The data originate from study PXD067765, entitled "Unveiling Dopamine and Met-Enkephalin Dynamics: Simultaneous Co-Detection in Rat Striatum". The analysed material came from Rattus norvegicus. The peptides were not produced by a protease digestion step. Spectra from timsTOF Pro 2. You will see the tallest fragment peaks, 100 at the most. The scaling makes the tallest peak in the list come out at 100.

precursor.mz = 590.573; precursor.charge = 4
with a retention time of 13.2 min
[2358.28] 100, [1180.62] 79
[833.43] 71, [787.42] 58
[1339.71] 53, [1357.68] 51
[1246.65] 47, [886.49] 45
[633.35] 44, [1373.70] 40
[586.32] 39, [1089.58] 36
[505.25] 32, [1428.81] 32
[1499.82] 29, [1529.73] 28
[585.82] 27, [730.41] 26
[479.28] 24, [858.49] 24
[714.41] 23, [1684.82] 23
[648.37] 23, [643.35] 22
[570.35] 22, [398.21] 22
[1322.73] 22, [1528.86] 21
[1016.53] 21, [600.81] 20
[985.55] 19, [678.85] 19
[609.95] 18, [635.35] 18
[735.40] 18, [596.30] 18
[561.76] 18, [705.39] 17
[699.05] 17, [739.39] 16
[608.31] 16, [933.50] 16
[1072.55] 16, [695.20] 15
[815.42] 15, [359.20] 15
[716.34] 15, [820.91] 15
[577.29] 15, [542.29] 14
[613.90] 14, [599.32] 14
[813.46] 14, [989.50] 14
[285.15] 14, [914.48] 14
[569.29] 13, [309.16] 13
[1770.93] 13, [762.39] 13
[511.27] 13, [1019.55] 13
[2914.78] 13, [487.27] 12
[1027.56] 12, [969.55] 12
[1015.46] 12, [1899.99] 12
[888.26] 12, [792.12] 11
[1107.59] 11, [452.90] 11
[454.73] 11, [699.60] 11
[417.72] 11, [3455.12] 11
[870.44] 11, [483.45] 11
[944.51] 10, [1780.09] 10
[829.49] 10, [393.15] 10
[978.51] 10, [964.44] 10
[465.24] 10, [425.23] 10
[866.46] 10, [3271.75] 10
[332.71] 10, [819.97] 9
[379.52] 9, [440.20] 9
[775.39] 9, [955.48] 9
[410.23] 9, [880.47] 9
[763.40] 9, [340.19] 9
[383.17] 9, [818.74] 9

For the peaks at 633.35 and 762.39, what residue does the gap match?
The interval measures 129.04 and matches glutamate (E), residue mass 129.04.

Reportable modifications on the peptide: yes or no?
No, nothing to report.

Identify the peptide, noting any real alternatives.
VGSKTKEGVVQGVASVAEKTKEQ, near certain

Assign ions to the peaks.
| m/z | ion |
|---|---|
| 285.15 | internal VQG |
| 505.25 | y4 |
| 577.29 | b12-NH3^2+ |
| 585.82 | b12^2+ |
| 586.32 | precursor-NH3^4+ |
| 633.35 | y5 |
| 635.35 | b13^2+ |
| 678.85 | y13-H2O^2+ |
| 705.39 | b15-H2O^2+ |
| 714.41 | b15^2+ |
| 730.41 | b7 |
| 762.39 | y6 |
| 763.40 | y6 isotope |
| 787.42 | b8 |
| 815.42 | y16^2+ |
| 833.43 | y7 |
| 858.49 | a9 |
| 886.49 | b9 |
| 914.48 | y8-H2O |
| 969.55 | b20-H2O^2+ |
| 978.51 | b20^2+ |
| 985.55 | b10 |
| 1019.55 | y9 |
| 1072.55 | y10-H2O |
| 1246.65 | y12 |
| 1322.73 | b14-H2O |
| 1357.68 | y13-NH3 |